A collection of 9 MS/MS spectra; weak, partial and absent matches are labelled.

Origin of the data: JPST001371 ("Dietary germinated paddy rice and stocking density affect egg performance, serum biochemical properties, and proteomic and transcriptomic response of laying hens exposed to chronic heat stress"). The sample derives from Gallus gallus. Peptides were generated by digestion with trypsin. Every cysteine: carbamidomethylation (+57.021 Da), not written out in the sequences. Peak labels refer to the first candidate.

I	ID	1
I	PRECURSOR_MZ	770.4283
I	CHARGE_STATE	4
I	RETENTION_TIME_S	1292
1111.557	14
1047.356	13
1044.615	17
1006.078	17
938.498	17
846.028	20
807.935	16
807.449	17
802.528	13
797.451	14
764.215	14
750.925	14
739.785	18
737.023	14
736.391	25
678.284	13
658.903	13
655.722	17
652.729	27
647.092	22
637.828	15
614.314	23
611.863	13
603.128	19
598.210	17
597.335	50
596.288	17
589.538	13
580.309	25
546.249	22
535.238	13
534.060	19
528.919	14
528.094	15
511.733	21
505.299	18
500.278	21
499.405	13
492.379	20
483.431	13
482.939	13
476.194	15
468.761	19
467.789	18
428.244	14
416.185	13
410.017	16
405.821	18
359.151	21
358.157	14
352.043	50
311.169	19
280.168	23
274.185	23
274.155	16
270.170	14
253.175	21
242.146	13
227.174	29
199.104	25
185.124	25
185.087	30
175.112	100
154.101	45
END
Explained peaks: y1 +R at 175.11 | y2 +V at 274.19 | y4 +PE at 500.28 | y5 +P at 597.34 | y7 +SL at 797.45 | y10 +ADQ at 1111.56 | b2 +IA at 185.12 | b5 +WKD at 614.31 | b13++ at 750.93 | b14++ +I at 807.45 | y5-NH3 at 580.31
Candidates:
1. IAWKDPKTVQGYLIQILADQSLPPEVR | high

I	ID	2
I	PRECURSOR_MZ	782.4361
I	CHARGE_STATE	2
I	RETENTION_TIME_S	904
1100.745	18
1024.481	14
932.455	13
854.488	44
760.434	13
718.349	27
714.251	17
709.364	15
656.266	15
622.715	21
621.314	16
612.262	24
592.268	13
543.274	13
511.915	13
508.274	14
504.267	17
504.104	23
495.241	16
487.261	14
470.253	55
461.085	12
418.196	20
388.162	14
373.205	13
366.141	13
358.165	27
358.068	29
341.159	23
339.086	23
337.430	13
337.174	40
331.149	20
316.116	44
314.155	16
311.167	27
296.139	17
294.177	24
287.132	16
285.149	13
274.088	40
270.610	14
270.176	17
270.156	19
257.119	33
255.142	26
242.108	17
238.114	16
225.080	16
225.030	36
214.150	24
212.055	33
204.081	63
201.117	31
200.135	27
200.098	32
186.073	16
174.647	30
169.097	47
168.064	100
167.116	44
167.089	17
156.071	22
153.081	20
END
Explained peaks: y8 at 854.49 | b3 +AAN at 257.12 | b4 +T at 358.17 | y2-NH3 at 255.14 | b4-NH3 at 341.16
Candidates:
1. AANTPVRPTTVALPR | low

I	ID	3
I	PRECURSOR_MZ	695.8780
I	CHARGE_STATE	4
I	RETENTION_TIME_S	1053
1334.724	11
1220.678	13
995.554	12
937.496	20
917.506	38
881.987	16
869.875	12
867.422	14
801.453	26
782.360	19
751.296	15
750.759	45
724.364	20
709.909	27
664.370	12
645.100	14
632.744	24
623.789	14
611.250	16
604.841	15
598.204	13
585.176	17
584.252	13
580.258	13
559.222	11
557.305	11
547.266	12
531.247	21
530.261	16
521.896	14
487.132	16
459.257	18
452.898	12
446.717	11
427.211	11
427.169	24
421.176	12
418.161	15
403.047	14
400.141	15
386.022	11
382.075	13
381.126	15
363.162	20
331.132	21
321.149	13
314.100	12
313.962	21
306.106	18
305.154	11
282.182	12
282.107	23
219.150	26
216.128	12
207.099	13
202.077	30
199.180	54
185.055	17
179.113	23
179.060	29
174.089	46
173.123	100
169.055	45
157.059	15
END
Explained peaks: y8 at 917.51 | y8++ at 459.26 | y10++ +YK at 604.84 | y12++ +PI at 709.91 | y15++ +TDK at 881.99 | y17++ +VQ at 995.55 | y19+++ +IF at 750.76 | b2 +NS at 202.08 | b3 +E at 331.13 | b4 +S at 418.16 | b5 +L at 531.25 | y2-NH3 at 305.15 | y16-NH3++ at 937.50 | b2-NH3 at 185.06 | b3-NH3 at 314.10 | b4-H2O at 400.14 | a2 at 174.09
Candidates:
1. NSESLIFVQTDKPIYKPGQTVLFR | high

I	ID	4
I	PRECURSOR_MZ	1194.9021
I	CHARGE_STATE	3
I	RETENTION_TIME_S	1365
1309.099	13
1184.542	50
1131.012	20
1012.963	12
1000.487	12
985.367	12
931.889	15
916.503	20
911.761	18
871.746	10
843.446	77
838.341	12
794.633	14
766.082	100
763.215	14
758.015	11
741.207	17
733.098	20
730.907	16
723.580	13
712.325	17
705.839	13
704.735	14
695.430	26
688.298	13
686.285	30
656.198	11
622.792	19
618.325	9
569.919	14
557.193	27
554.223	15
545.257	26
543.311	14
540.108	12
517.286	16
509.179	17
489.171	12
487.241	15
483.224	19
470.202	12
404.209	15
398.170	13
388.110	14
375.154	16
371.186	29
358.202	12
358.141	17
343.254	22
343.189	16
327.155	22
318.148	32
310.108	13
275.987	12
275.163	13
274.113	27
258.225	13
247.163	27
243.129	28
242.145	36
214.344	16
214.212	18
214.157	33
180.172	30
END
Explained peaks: y2 +QK at 275.16 | y3 +E at 404.21 | y4 +I at 517.29 | y5 +T at 618.33 | y8 +PGA at 843.45 | b3 +GAI at 242.15 | b4 +E at 371.19 | b6 +WE at 686.29 | a3 at 214.16 | a4 at 343.19
Candidates:
1. GAIEWEGIESGSVEQAVAKFFSASCVPGATIEQK | low

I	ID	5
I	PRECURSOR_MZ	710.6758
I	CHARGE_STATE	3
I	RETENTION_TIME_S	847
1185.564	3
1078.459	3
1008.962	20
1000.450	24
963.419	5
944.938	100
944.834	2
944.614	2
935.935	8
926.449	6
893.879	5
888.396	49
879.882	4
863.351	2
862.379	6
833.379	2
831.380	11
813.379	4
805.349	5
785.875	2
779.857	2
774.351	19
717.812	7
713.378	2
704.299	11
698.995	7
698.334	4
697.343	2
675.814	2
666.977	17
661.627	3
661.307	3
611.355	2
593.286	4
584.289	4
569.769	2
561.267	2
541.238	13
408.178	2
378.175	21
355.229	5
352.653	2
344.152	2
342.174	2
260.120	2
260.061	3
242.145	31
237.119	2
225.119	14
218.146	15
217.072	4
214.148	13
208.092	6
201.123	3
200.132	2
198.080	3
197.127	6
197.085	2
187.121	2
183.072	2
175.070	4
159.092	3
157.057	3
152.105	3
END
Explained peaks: y2 +AK at 218.15 | y3 +C at 378.18 | y4 +Y at 541.24 | y5 +Y at 704.30 | y5++ at 352.65 | y6 +T at 805.35 | y7 +G at 862.38 | y8 +T at 963.42 | y9 +D at 1078.46 | y12++ +RAE at 717.81 | y13++ +L at 774.35 | y14++ +N at 831.38 | y15++ +N at 888.40 | y16++ +L at 944.94 | y17++ +Q at 1008.96 | b2 +LQ at 242.15 | b3 +L at 355.23 | y2-NH3 at 201.12 | y15-NH3++ at 879.88 | y16-H2O++ at 935.94 | y17-NH3++ at 1000.45 | b2-NH3 at 225.12 | a2 at 214.15 | internal TGT at 260.12 | internal LNN at 342.17
Candidates:
1. LQLNNLRAEDTGTYYCAK | very high

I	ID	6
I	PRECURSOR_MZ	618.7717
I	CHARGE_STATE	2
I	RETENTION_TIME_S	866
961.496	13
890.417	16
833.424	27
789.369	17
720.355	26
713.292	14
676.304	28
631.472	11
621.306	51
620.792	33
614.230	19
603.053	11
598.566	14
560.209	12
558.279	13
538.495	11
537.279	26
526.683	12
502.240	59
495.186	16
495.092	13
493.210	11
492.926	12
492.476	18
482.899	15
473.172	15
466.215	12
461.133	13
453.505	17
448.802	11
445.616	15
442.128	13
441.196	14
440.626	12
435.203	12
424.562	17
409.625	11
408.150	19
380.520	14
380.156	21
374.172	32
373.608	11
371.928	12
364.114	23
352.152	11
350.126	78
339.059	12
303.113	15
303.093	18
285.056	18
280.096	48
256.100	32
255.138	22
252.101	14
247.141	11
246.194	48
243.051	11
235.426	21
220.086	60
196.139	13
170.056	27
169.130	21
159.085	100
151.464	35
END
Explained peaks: y4 at 502.24 | y6 +SS at 676.30 | y7 +I at 789.37 | y8 +T at 890.42
Candidates:
1. WCTISSPEEK | high

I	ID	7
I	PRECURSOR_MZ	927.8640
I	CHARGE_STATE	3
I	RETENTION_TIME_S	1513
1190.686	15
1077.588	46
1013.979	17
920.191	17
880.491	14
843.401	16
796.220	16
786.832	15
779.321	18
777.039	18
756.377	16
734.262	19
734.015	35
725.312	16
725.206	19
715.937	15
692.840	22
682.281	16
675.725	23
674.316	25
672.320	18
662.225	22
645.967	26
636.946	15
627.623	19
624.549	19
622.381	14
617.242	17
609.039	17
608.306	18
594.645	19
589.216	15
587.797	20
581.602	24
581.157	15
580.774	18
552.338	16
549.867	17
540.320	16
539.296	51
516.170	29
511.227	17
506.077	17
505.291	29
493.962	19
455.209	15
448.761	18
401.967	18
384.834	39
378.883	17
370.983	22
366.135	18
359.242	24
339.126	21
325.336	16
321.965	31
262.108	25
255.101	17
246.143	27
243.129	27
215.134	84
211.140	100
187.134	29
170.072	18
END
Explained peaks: y5 at 505.29 | y11 at 1077.59 | y11++ at 539.30 | y12 +I at 1190.69 | b2 +IE at 243.13 | a2 at 215.13
Candidates:
1. IEIPPLKVSLPAGIYIPSFGALTGSLK | low

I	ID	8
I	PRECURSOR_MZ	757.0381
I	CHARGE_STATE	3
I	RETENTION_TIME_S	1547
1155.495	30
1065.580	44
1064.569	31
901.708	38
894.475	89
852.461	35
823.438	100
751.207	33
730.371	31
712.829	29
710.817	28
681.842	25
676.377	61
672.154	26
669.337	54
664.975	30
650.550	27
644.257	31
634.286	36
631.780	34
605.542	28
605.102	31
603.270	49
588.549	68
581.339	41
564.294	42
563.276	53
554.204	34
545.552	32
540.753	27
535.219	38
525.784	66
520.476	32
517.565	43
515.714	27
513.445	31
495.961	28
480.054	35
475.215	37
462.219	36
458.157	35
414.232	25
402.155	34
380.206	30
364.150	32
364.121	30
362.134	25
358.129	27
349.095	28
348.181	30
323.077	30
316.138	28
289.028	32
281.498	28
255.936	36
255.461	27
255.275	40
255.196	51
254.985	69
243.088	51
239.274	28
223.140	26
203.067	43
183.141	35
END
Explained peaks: y6 at 676.38 | y7 +F at 823.44 | y8 +A at 894.48 | y10 +GL at 1064.57 | b5 at 358.13 | b8 +SAQ at 644.26 | y13-NH3++ at 681.84
Candidates:
1. GGGADSAQVFTDVGLAFLSDTIK | high

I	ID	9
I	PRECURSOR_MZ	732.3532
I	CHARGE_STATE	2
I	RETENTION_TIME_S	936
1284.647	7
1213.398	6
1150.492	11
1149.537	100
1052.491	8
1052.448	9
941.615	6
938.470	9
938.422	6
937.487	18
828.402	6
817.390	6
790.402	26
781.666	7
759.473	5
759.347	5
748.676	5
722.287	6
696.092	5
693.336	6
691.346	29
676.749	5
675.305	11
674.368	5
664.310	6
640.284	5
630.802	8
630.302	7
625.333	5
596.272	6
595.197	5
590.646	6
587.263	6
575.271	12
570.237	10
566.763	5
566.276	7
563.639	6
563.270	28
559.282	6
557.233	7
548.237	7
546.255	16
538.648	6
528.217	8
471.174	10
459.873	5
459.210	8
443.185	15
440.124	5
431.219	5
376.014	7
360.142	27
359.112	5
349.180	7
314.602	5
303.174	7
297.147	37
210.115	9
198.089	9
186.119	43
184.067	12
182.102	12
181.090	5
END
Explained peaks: y2 +QR at 303.17 | y4 +PY at 563.27 | y5 +Q at 691.35 | y6 +V at 790.40 | y7 +F at 937.49 | y8 +D at 1052.49 | y9 +P at 1149.54 | y9++ at 575.27 | y4-NH3 at 546.26 | y9-H2O++ at 566.28 | y9-NH3++ at 566.76 | y10-H2O++ at 630.30 | y10-NH3++ at 630.80 | b3-H2O at 297.15 | internal PDF at 360.14 | internal PDFV at 459.21 | internal PDFVQ at 587.26
Candidates:
1. VSQPDFVQPYQR | high